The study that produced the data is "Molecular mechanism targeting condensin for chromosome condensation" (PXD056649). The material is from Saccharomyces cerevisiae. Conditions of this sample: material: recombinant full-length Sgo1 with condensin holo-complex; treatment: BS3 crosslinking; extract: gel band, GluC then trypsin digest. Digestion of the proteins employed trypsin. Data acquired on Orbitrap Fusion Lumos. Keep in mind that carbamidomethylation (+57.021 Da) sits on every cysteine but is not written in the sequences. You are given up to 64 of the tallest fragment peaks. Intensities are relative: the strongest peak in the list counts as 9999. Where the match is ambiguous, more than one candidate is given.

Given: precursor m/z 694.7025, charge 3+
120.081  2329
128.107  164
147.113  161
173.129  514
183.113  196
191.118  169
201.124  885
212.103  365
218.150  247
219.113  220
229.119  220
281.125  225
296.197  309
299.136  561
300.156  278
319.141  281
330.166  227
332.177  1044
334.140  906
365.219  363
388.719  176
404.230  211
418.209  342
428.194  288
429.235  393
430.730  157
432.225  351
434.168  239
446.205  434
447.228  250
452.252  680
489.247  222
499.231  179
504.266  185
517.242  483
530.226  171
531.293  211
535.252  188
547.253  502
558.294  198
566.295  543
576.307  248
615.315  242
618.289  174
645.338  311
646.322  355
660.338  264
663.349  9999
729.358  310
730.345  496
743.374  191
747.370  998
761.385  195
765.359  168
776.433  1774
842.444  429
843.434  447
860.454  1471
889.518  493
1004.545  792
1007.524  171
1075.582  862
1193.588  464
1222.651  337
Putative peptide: VTLDFGNIFADLLPNSFAK
Posterior probability: 0.99
Modified residues: none
Formula: C98H148N22O28
Bonds covered: 15 of 18
Source protein: Structural maintenance of chromosomes protein 2 (SMC2, P38989)
Position in protein: 1036-1054
Protein's organism: Saccharomyces cerevisiae
Order not fixed by the main ion series: V1-T2, L3-D4, G6-N7
Ion assignments: {"y6": 663.349, "Imm-F": 120.081, "y7": 776.433, "b8": 860.454, "y6++": 332.177, "b7": 747.370, "FAD internal": 334.140, "b2": 201.124, "y10": 1075.582, "y9": 1004.545, "y4": 452.252, "PNS internal": 299.136, "y5": 566.295, "a2": 173.129, "b7-NH3": 730.345, "y8": 889.518, "PNSFA internal": 517.242, "b11": 1193.588, "b8-NH3": 843.434, "PNSF internal": 446.205, "b8-H2O": 842.444, "b4": 429.235, "PN internal": 212.103, "y3": 365.219, "y6-NH3": 646.322, "FGNI internal": 432.225, "y11": 1222.651, "y6-H2O": 645.338, "b7-H2O": 729.358, "b3-H2O": 296.197, "FGN internal": 319.141, "ADL internal": 300.156, "IFAD internal": 447.228, "b5": 576.307, "y2": 218.150, "b6-H2O": 615.315, "DFGN internal": 434.168, "TLD internal": 330.166, "PNS-H2O internal": 281.125, "LD internal": 229.119, "FA internal": 219.113, "b5-H2O": 558.294, "y3++": 183.113, "y7++": 388.719, "b9": 1007.524, "FA-CO internal": 191.118, "y1": 147.113}